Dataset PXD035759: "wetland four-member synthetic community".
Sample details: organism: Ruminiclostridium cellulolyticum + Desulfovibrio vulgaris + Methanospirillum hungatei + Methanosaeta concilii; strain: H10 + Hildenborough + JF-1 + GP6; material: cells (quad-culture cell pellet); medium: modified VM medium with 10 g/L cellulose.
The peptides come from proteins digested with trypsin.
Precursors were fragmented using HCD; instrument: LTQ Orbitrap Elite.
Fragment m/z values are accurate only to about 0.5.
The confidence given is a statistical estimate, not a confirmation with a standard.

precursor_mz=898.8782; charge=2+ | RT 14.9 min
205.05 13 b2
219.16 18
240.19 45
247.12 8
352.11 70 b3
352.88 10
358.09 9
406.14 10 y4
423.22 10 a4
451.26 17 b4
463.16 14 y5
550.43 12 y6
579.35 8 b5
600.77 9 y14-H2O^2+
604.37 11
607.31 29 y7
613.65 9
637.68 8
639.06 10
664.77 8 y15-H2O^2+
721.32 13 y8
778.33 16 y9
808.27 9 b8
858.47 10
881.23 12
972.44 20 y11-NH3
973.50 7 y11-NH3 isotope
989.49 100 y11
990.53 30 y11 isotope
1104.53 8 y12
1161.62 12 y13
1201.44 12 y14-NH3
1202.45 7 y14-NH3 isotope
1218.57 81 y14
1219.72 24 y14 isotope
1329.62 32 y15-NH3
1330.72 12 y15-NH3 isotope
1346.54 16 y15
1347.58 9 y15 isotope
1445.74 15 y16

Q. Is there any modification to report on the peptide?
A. Yes. Reportable: oxidation on M3.

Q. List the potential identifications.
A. GFM(ox)VQGGDPNGNGSGGSDK, high, 99%

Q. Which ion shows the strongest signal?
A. For m/z 989.49, the assignment is y11: the last 11 residues (PNGNGSGGSDK), charge 1+.